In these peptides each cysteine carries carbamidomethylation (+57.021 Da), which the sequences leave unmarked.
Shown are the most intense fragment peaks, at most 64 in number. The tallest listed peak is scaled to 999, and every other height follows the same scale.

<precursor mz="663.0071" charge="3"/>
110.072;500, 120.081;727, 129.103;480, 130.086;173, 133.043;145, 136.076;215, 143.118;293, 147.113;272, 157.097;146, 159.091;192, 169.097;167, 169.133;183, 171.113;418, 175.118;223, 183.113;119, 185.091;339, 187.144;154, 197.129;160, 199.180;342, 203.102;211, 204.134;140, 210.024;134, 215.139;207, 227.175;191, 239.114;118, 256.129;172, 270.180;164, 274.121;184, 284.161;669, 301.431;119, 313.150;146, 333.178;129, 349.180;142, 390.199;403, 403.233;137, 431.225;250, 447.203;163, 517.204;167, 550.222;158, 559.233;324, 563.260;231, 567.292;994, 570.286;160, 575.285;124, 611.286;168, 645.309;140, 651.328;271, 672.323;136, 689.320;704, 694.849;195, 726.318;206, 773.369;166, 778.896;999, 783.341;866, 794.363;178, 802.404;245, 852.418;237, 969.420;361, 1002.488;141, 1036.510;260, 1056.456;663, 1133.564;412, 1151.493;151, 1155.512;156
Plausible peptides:
1) SPVFPASPAPPHLPQDSSR - 99%
Formula: C89H135N25O27 | Calculated monoisotopic mass: 1985.9959 Da | Explained intensity: 46% | Bond coverage: 11 of 18 | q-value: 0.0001 | Protein: Ubiquitin-conjugating enzyme E2 J1 (ube2j1, Q6P7Y0) | Species: Danio rerio | Neutral mass: 1985.999 Da
Explained peaks:
y15²⁺ 778.896
y10²⁺ 567.292
immonium F 120.081
y6 689.320
b3 284.161
immonium H 110.072
y10 1133.564
b2 185.091
y12²⁺ 651.328
y9 1036.510
b4 431.225
y7 802.404
y16²⁺ 852.418
y1 175.118
y13²⁺ 694.849
internal-PV-CO 169.133
internal-PAS 256.129
internal-PA 169.097
internal-PV 197.129
a2 157.097
y3 349.180
a4 403.233

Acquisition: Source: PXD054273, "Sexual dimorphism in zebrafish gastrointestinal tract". The sample derives from Danio rerio. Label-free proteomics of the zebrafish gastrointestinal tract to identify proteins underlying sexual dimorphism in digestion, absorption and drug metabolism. Experimental condition: material: gastrointestinal tract. Enzyme used for proteolysis: trypsin. Mass spectrometer: Q Exactive HF. Fragmentation method: HCD.